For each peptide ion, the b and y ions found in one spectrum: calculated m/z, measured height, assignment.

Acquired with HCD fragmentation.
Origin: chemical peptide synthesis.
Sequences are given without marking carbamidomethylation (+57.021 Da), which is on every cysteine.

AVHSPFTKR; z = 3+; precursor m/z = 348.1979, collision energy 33
> 171.113	10 b2
> 175.119	100 y1
> 198.106	3 b4 2+
> 202.634	4 y3 2+
> 246.632	2 b5 2+
> 276.169	4 y4 2+
> 303.214	34 y2
> 308.172	13 b3
> 324.695	23 y5 2+
> 368.211	8 y6 2+
> 395.204	13 b4
> 404.262	74 y3
> 436.741	8 y7 2+
> 492.257	2 b5
> 551.330	37 y4
> 648.383	84 y5
> 735.415	38 y6

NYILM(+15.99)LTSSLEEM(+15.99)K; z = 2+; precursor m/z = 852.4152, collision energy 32
> 147.113	6 y1
> 278.114	93 b2
> 294.148	17 y2
> 391.198	100 b3
> 423.191	9 y3
> 504.282	11 b4
> 552.233	14 y4
> 651.317	9 b5
> 665.317	10 y5
> 752.349	13 y6
> 764.401	3 b6
> 839.382	24 y7
> 940.429	37 y8
> 1053.513	33 y9
> 1200.549	26 y10
> 1313.633	30 y11
> 1426.717	8 y12

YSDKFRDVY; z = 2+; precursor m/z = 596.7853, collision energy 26
> 182.081	67 y1
> 251.103	25 b2
> 281.150	8 y2
> 366.130	8 b3
> 414.224	17 y6 2+
> 456.714	58 b7 2+
> 471.738	33 y7 2+
> 506.248	100 b8 2+
> 515.254	92 y8 2+
> 552.278	25 y4
> 699.346	67 y5
> 827.441	25 y6
> 912.421	17 b7
> 942.468	50 y7
> 1011.489	25 b8
> 1029.500	42 y8

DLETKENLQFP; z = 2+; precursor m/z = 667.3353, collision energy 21
> 116.071	82 y1
> 229.118	20 b2
> 263.139	100 y2
> 358.161	10 b3
> 391.198	8 y3
> 459.209	6 b4
> 472.240	6 b8 2+
> 536.269	53 b9 2+
> 553.280	4 y9 2+
> 587.304	11 b5
> 609.804	78 b10 2+
> 618.325	3 y5
> 747.367	3 y6
> 830.389	6 b7
> 875.462	4 y7
> 943.473	18 b8
> 976.510	13 y8
> 1071.532	92 b9
> 1105.552	9 y9
> 1218.600	53 b10

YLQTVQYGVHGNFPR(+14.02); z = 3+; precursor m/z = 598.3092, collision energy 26
> 189.135	2 y1
> 277.155	39 b2
> 286.187	5 y2
> 371.193	11 y6 2+
> 405.213	14 b3
> 433.256	3 y3
> 449.238	13 y8 2+
> 506.261	13 b4
> 530.770	27 y9 2+
> 547.299	5 y4
> 594.799	30 y10 2+
> 595.304	24 b10 2+
> 604.320	19 y5
> 605.329	6 b5
> 644.333	39 y11 2+
> 694.857	100 y12 2+
> 741.379	42 y6
> 758.886	98 y13 2+
> 815.428	15 y14 2+
> 840.448	3 y7
> 897.469	14 y8
> 1060.532	12 y9
> 1188.591	6 y10
> 1189.600	5 b10

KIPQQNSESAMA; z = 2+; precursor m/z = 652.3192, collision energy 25
> 221.095	58 y2
> 242.186	29 b2
> 292.133	6 y3
> 379.165	4 y4
> 463.241	4 b8 2+
> 467.298	4 b4
> 506.757	21 b9 2+
> 508.207	1 y5
> 542.275	63 b10 2+
> 595.356	4 b5
> 607.795	44 b11 2+
> 709.282	1 y7
> 709.399	3 b6
> 796.431	3 b7
> 837.341	2 y8
> 925.474	11 b8
> 1012.506	15 b9
> 1062.452	37 y10
> 1083.543	100 b10
> 1214.583	1 b11